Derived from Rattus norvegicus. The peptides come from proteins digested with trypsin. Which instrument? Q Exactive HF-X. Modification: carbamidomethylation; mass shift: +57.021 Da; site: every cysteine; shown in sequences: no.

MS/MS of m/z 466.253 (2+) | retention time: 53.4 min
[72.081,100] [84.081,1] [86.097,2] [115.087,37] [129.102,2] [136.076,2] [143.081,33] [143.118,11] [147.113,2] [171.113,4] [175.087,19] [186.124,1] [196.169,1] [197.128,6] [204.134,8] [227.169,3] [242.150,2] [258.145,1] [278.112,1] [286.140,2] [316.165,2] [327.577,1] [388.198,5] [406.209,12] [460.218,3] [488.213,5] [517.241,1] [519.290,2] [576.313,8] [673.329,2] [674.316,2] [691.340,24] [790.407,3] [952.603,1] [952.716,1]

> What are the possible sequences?
AAVNGLW(+15.99)GK - probable, 90%

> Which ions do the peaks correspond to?
147.113 is y1 +K, 204.134 is y2 +G, 406.209 is y3 +W(+15.99), 519.290 is y4 +L, 576.313 is y5 +G, 143.081 is b2 +AA, 242.150 is b3 +V, 129.102 is y1-H2O, 186.124 is y2-H2O, 388.198 is y3-H2O, 673.329 is y6-NH3, 115.087 is a2, 143.118 is int(AV-CO), 171.113 is int(AV), 316.165 is int(LW(+15.99)), 72.081 is imm(V), 84.081 is imm(K-NH3), 86.097 is imm(L/I)

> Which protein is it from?
Hemoglobin subunit beta-1 (Hbb, P02091), residues 10 to 18 (other genes whose proteins hold it: 1).